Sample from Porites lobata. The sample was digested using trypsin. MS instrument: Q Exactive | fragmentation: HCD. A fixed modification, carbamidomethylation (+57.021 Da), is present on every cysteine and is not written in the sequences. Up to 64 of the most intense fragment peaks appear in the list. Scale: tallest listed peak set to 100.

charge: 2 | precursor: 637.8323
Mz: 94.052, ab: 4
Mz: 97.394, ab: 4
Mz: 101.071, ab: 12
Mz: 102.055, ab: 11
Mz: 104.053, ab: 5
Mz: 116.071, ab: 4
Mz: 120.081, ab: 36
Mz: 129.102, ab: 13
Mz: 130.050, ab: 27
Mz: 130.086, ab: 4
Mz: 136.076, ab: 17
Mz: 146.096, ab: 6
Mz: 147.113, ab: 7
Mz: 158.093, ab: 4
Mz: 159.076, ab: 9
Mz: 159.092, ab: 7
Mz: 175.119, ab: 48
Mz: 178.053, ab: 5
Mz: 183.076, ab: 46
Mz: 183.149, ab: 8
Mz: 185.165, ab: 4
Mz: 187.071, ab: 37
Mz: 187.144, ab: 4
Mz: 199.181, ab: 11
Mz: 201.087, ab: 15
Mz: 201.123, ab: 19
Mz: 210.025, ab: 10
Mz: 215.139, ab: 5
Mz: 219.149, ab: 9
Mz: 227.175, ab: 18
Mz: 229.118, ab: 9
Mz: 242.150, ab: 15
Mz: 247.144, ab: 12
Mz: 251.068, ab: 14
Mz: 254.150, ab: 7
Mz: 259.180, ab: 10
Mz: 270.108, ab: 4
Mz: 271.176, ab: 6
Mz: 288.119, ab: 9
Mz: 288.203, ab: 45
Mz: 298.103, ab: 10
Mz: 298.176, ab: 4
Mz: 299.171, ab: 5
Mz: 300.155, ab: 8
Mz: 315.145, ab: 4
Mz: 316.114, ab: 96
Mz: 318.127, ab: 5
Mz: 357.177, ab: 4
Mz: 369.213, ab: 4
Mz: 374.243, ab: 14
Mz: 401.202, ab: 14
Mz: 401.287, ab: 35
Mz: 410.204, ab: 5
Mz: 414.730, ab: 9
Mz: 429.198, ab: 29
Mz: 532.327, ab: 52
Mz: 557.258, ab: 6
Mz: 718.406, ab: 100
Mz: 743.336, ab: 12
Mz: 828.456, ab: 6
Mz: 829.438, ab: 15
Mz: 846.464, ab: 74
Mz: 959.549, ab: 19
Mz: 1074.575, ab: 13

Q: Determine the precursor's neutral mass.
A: Take the m/z, subtract 1.00728, multiply what remains by 2, and you get 1273.650 Da.

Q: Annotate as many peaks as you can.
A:
101.071  imm(Q)
102.055  a(1)
104.053  imm(M)
130.050  b(1)
158.093  y(1)-NH3
159.076  int. AD-CO
159.092  imm(W)
175.119  y(1)
183.076  b(2)-H2O
187.071  int. AD
199.181  int. IL-CO
201.087  b(2)
201.123  int. DL-CO
227.175  int. IL
229.118  int. DL
242.150  int. LQ
271.176  y(2)-NH3
288.119  a(3)
288.203  y(2)
298.103  b(3)-H2O
300.155  int. ADL
315.145  int. QW
316.114  b(3)
318.127  int. WM
357.177  int. DLQ
401.202  a(4)
401.287  y(3)
429.198  b(4)
532.327  y(4)
557.258  b(5)
718.406  y(5)
743.336  b(6)
829.438  y(6)-NH3
846.464  y(6)
959.549  y(7)
1074.575  y(8)

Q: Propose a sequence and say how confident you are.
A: (+42.01)-SADLQWMILR (confidence 99%)

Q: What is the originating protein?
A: Large ribosomal subunit protein eL28 (PLOB_00000932, A0ABN8N643), residues 2 to 11.

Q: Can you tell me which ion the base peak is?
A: mz=718.406; ion=y(5); description=the last 5 residues (WMILR), charge 1+